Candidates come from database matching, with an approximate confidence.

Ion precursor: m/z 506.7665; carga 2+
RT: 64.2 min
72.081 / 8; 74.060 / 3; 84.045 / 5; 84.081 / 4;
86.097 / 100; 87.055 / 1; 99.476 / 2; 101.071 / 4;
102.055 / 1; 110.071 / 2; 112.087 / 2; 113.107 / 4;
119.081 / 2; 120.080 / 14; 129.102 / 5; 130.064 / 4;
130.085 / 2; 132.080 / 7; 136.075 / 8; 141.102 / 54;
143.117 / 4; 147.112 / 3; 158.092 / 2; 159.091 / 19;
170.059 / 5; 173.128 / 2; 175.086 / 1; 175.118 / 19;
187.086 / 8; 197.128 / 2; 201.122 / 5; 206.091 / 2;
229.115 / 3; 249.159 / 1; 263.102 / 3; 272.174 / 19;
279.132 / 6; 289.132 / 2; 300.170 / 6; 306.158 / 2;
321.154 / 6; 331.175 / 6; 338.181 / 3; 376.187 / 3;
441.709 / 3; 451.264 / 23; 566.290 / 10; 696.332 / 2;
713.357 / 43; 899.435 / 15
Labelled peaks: {"175.118": "y1 +R", "338.181": "y2 +Y", "451.264": "y3 +L", "566.290": "y4 +D", "713.357": "y5 +F", "899.435": "y6 +W", "300.170": "b2 +IW", "158.092": "y1-17", "321.154": "y2-17", "696.332": "y5-17", "441.709": "y6-17^2+", "272.174": "a2", "201.122": "internal-DL-28", "229.115": "internal-DL", "263.102": "internal-FD", "376.187": "internal-FDL", "86.097": "immonium L/I", "112.087": "immonium R-17", "120.080": "immonium F", "136.075": "immonium Y", "159.091": "immonium W"}
Candidate: IWFDLYR (0.99)
PTMs: none; Calculated mass: 1011.5178 Da; Error: +0.6 ppm; Cleavages seen: 6 of 6; Neutral mass: 1011.518 Da

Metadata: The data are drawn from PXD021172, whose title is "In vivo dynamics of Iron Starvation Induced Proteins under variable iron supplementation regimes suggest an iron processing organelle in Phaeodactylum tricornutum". The specimen is from Phaeodactylum tricornutum. The sample: material: cells. Digestion was done with trypsin. Data acquired on Q Exactive Plus.